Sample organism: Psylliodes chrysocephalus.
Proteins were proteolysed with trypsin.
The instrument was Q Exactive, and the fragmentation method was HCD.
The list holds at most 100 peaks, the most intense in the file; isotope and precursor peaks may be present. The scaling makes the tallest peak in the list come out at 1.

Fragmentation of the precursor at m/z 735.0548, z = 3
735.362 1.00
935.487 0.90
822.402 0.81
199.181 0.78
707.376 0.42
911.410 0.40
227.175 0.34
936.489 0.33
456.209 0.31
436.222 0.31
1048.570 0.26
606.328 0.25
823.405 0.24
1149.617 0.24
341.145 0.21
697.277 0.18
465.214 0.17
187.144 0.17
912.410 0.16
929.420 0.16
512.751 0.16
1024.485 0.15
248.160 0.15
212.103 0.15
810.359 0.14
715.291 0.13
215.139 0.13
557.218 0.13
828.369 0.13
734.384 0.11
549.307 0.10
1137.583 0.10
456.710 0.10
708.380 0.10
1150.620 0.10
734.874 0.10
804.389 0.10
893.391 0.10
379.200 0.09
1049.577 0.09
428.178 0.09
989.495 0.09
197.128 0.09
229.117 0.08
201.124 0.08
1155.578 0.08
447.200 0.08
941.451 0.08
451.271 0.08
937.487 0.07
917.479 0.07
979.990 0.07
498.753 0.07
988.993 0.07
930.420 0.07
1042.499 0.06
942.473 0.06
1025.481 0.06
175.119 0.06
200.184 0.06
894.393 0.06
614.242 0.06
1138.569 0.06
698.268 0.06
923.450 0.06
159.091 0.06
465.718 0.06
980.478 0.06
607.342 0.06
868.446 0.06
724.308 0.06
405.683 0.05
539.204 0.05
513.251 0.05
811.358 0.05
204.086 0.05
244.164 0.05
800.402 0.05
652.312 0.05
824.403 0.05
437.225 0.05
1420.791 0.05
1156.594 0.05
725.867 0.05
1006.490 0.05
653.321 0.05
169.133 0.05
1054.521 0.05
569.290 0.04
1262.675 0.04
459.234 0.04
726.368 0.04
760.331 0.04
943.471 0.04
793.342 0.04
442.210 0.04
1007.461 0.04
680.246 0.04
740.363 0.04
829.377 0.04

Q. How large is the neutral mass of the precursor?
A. The value is 2202.143 Da, the product of (m/z − 1.00728) and 3.

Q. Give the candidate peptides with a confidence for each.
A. IIPNESEGTLTIIDTGIGMTK
Confidence in the match: 0.99
Other candidates: none in contention

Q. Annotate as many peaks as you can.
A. 187.144 is int. TL-28; 197.128 is int. TL-18; 199.181 is a2; 200.184 is a2 iso1; 201.124 is int. ID-28; 212.103 is int. PN; 215.139 is int. TL; 227.175 is b2; 229.117 is int. ID; 248.160 is y2; 341.145 is int. PNE; 379.200 is y3; 428.178 is int. PNES; 436.222 is y4; 437.225 is y4 iso1; 549.307 is y5; 557.218 is int. PNESE; 606.328 is y6; 614.242 is int. PNESEG; 707.376 is y7; 708.380 is y7 iso1; 804.389 is y8-18; 822.402 is y8; 823.405 is y8 iso1; 824.403 is y8 iso2; 917.479 is y9-18; 923.450 is b9-18; 935.487 is y9; 936.489 is y9 iso1; 937.487 is y9 iso2; 941.451 is b9; 979.990 is y19-18(2+); 980.478 is y19-17(2+); 988.993 is y19(2+); 989.495 is y19(2+) iso1; 1048.570 is y10; 1049.577 is y10 iso1; 1137.583 is b11-18; 1138.569 is b11-17; 1149.617 is y11; 1150.620 is y11 iso1; 1155.578 is b11

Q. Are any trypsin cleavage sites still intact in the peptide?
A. No missed cleavages.

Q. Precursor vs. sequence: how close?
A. Expected m/z 735.0557; deviation -1.3 ppm.

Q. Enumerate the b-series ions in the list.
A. b2, b9 and b11.